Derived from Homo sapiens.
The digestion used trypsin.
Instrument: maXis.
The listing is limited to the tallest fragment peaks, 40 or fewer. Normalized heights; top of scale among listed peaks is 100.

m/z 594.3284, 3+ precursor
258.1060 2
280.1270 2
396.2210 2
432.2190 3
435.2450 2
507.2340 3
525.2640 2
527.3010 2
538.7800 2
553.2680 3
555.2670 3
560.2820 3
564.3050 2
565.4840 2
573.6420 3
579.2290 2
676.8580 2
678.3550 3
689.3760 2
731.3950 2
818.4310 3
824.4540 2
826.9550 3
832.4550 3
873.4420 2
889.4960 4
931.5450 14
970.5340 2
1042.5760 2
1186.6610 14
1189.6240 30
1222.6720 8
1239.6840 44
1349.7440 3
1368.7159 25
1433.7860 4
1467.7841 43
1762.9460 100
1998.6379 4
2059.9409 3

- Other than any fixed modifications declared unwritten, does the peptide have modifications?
  Yes, the peptide carries carbamidomethylation on K2.

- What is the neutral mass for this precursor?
  1779.963 Da, calculated as (m/z − 1.00728) × 3.

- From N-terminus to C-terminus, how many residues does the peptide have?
  Residues: 15.

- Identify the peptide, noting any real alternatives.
  * QK(cam)VEPLRAELQEGAR (prob. 85%)
* (cam)-QKVEPLRAELQEGAR (prob. 5%)

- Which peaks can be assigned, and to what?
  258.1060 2 int. EGA
280.1270 2 none
396.2210 2 b3-17
432.2190 3 y4
435.2450 2 none
507.2340 3 none
525.2640 2 b4-17
527.3010 2 none
538.7800 2 none
553.2680 3 none
555.2670 3 none
560.2820 3 y5
564.3050 2 none
565.4840 2 none
573.6420 3 none
579.2290 2 none
676.8580 2 none
678.3550 3 none
689.3760 2 none
731.3950 2 b12-17^2
818.4310 3 y14-17^2
824.4540 2 none
826.9550 3 y14^2
832.4550 3 none
873.4420 2 y8
889.4960 4 none
931.5450 14 none
970.5340 2 none
1042.5760 2 none
1186.6610 14 none
1189.6240 30 none
1222.6720 8 none
1239.6840 44 y11
1349.7440 3 b11
1368.7159 25 y12
1433.7860 4 none
1467.7841 43 y13
1762.9460 100 none
1998.6379 4 none
2059.9409 3 none

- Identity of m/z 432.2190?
  That peak, m/z 432.2190, is y4: the last 4 residues (EGAR), charge 1+.